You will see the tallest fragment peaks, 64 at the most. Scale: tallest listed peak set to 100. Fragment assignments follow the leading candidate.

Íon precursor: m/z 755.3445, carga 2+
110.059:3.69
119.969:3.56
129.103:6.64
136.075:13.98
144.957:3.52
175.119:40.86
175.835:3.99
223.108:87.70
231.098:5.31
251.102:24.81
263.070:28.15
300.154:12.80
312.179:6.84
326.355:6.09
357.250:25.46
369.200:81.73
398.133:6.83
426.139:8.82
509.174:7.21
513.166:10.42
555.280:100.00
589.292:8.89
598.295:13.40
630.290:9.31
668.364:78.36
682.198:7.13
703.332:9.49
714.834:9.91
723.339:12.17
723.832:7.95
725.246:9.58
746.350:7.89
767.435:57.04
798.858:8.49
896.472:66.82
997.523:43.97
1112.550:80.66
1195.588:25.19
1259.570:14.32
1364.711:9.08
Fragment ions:
175.119  y1 +R
312.179  y2 +H
369.200  y3 +G
555.280  y4 +W
668.364  y5 +L
767.435  y6 +V
896.472  y7 +E
997.523  y8 +T
1112.550  y9 +D
1259.570  y10 +M[Oxidation]
630.290  y10^2+
251.102  b2 +SY
398.133  b3 +M[Oxidation]
513.166  b4 +D
1195.588  y10-CH4SO
598.295  y10-CH4SO^2+
725.246  b6-H2O
223.108  a2
231.098  int TE
263.070  int M[Oxidation]D
136.075  Y immonium
Putative peptide: SYM[Oxidation]DTEVLWGHR
Match confidence: 99%
PTMs: oxidation on M3
Elemental formula: C66H96N18O21S
Calculated mass: 1508.6718 Da
Precursor mass error: +1.7 ppm
Explained intensity: 83%
Backbone bonds with an ion: 10 of 11
Species: Homo sapiens
Measured neutral mass: 1508.674 Da
Order taken from the database: S1-Y2

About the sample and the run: The sample comes from Homo sapiens. Method used for fragmentation: HCD.